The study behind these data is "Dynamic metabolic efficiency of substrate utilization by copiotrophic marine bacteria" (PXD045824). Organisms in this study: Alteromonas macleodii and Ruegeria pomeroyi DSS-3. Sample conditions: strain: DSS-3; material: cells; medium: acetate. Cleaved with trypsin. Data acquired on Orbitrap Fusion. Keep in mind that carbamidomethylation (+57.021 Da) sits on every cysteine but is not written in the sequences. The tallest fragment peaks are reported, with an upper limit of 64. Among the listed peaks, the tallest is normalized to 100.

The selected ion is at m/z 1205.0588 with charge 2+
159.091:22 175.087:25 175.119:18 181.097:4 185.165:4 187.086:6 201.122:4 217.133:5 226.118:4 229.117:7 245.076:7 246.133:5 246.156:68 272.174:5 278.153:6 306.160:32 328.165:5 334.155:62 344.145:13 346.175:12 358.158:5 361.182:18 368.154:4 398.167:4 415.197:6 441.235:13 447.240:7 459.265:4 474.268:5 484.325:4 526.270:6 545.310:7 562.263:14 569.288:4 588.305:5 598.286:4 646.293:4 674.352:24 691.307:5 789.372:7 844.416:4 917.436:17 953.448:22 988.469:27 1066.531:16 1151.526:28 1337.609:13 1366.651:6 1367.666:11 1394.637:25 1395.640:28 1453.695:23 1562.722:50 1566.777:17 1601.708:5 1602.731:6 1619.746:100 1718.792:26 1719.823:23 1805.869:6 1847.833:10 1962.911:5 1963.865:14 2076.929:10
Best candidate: FWLDEVGPAGWYAQDEALDAR, probability 0.99
Monoisotopic mass: 2408.1073 Da | Protein match: DUF924 domain-containing protein (SPO2224, Q5LRA5) | Neutral mass: 2408.103 Da | Order not fixed by the main ion series: F1-W2, P8-A9
Fragment assignments: 159.09 is W immonium | 175.12 is y1 | 201.12 is internal LD-CO | 226.12 is internal GPA | 229.12 is internal LD | 245.08 is internal DE | 246.16 is y2 | 306.16 is a2 | 334.16 is b2 | 344.15 is internal DEV | 358.16 is internal LDE | 361.18 is y3 | 415.20 is internal WLD | 447.24 is b3 | 474.27 is y4 | 545.31 is y5 | 562.26 is b4 | 674.35 is y6 | 691.31 is b5 | 789.37 is y7 | 917.44 is y8 | 988.47 is y9 | 1151.53 is y10 | 1337.61 is y11 | 1394.64 is y12 | 1395.64 is y12 isotope | 1562.72 is y14 | 1602.73 is b14-H2O | 1619.75 is y15 | 1718.79 is y16 | 1847.83 is y17